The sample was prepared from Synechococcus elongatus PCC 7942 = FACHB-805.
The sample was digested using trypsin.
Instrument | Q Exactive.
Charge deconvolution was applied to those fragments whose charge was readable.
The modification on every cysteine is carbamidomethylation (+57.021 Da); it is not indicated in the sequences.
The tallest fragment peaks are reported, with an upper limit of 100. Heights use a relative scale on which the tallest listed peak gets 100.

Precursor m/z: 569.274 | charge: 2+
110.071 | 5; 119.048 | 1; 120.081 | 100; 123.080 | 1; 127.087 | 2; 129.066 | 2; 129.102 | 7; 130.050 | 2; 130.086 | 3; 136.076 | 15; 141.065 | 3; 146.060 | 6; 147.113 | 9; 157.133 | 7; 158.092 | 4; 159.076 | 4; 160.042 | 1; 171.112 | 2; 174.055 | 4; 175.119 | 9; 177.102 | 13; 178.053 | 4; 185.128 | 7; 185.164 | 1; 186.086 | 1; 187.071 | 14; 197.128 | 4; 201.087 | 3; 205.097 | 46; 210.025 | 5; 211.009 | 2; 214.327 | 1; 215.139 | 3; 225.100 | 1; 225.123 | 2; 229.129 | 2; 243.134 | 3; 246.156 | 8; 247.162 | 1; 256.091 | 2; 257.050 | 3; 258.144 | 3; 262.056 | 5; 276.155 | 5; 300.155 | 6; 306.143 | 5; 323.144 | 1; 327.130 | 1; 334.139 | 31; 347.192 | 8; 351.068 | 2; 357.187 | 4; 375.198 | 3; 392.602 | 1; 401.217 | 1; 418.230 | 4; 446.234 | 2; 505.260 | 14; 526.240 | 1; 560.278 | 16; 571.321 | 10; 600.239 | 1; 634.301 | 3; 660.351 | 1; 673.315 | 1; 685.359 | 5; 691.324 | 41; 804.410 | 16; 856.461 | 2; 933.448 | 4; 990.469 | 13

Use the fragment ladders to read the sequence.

The precursor, m/z 569.274 with charge state 2+, has neutral mass 1136.533 Da.

y series (read from the C-terminus; start 19.018, water plus a proton):
y1 147.113: +128.095 = K
y2 276.155: +129.042 = E
y3 347.192: +71.037 = A
y4 418.230: +71.038 = A
y5 505.260: +87.030 = S
y6 634.301: +129.041 = E
y7 691.324: +57.023 = G
y8 804.410: +113.086 = L/I
y9 933.448: +129.038 = E
y10 990.469: +57.021 = G
From: last y ion; to: whole peptide (MH+); difference: 147.07 = F

From a start of one proton (1.007), the b ions read from the N-terminal end:
b2 205.097: +204.090 = a gap that fits F + G (order open)
b3 334.139: +129.042 = E

The peptide assignment is FGELGESAAEK, for which the calculated mass is 1136.535 Da. Caveat: nothing in these steps tells L from I.

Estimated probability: 0.99
Assigned peaks:
120.081  imm. F
205.097  b2
691.324  y7
334.139  b3
804.410  y8
187.071  int GE
505.260  y5
177.102  a2
990.469  y10
147.113  y1
347.192  y3
129.102  y1-H2O
300.155  int GEL
306.143  a3
276.155  y2
159.076  int SA
933.448  y9
418.230  y4
201.087  int AE
130.086  y1-NH3
634.301  y6
215.139  int EL-CO
258.144  y2-H2O
141.065  int SA-H2O
243.134  int EL
225.123  int EL-H2O
171.112  int LG
673.315  y7-H2O